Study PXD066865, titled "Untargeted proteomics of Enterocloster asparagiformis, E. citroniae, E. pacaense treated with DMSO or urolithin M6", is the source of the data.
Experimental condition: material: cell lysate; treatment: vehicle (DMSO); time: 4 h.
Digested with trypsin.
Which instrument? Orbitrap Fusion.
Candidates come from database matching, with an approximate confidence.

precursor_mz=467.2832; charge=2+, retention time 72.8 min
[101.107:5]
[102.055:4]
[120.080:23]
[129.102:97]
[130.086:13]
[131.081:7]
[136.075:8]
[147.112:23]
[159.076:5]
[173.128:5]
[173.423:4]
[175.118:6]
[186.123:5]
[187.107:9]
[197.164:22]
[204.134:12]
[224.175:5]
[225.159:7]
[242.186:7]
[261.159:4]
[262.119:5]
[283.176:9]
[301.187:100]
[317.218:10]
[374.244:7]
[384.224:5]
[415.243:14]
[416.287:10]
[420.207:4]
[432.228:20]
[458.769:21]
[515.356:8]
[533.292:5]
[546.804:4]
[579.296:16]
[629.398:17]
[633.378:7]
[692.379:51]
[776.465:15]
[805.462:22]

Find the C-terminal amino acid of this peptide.
K, that is, lysine.

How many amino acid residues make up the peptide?
Residues: 8.

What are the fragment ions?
[(101.11, "a1"), (120.08, "Imm-F"), (129.10, "y1-18"), (130.09, "y1-17"), (147.11, "y1"), (186.12, "y2-18"), (187.11, "y2-17"), (204.13, "y2"), (224.18, "b2-18"), (225.16, "b2-17"), (242.19, "b2"), (261.16, "LF internal"), (283.18, "y3-18"), (301.19, "y3"), (374.24, "ILF internal"), (432.23, "y4"), (458.77, "precursor-17^2"), (579.30, "y5"), (633.38, "b5"), (692.38, "y6"), (805.46, "y7")]

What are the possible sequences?
KILFMPGK (prob. 0.99)
Likely also present: GTFNVVAVK (2+, m/z 467.77): b2 159.08, y3 317.22, y4 416.29, y5 515.36, y6 629.40, y7 776.47